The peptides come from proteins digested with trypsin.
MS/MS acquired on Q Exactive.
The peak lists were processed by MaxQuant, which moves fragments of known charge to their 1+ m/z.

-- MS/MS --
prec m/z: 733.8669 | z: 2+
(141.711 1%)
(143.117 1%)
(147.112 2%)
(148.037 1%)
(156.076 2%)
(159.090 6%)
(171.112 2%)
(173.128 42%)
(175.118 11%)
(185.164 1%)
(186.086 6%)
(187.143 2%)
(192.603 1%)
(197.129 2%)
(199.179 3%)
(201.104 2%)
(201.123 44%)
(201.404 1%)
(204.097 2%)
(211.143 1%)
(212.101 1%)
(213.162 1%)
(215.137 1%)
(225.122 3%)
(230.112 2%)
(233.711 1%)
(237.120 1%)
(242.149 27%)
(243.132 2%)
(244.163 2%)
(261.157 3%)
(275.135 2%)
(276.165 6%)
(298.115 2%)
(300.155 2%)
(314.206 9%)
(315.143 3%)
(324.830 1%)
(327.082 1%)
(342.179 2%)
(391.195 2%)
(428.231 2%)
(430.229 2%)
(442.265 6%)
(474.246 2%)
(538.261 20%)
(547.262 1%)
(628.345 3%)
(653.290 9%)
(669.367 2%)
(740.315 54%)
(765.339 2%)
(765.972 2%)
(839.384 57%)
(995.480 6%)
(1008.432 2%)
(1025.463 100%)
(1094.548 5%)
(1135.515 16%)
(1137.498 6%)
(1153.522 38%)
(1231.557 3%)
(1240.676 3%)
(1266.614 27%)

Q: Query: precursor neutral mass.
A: From (m/z − 1.00728) × 2 we get 1465.719 Da.

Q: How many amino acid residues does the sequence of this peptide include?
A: 12 residues in total.

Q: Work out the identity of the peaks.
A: 175.118 -> y1; 391.195 -> y3; 538.261 -> y4; 653.290 -> y5; 740.315 -> y6; 839.384 -> y7; 1025.463 -> y8; 1153.522 -> y9; 1266.614 -> y10; 201.123 -> b2; 314.206 -> b3; 442.265 -> b4; 628.345 -> b5; 1008.432 -> y8-17; 1135.515 -> y9-18; 173.128 -> a2; 242.149 -> internal-IQ; 315.143 -> internal-QW; 159.090 -> W immonium

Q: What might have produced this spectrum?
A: TVIQWVSDFSER
Reliability: very high

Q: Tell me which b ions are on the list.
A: b2, b3, b4 and b5.

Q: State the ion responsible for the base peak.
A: m/z 1025.463, ion y8, the last 8 residues (WVSDFSER), charge 1+.